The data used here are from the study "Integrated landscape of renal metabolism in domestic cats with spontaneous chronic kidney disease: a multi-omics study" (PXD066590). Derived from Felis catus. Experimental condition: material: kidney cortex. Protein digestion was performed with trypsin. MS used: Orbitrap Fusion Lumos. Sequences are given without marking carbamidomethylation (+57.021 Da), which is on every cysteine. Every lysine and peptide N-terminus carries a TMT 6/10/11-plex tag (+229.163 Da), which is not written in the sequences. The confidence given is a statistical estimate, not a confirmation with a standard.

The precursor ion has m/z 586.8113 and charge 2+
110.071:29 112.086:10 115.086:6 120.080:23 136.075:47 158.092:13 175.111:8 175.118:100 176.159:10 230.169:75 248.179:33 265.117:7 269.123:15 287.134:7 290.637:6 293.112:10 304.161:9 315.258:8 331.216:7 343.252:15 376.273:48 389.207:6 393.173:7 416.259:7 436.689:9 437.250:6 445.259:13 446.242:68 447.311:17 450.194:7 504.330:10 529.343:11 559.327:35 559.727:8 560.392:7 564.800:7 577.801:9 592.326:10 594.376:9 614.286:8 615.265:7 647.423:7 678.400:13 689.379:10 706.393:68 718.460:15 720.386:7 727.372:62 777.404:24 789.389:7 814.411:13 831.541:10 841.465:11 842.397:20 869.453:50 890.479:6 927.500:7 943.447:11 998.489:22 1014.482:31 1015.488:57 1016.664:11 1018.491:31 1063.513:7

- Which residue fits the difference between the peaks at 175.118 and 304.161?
  The residue mass of glutamate (E) is 129.043, which matches the gap of 129.043.

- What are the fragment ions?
  y1 +R (175.118); y2 +E (304.161); y4 +FY (614.286); y5 +L (727.372); y6 +D (842.397); b1 +T (331.216); b2 +D (446.242); b3 +L (559.327); b4 +F (706.393); b5 +Y (869.453); b6 +E (998.489); y1-NH3 (158.092); y2-NH3 (287.134); y3-NH3 (450.194); a4 (678.400); a5 (841.465); precursor-H2O++ (577.801); int(YE-CO) (265.117); int(YE) (293.112); imm(R-NH3) (112.086); imm(F) (120.080); imm(Y) (136.075); cleaved tag (230.169)

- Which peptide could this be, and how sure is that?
  TDLFYER (prob. 99%)

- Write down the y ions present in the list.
  y1, y2, y4, y5 and y6.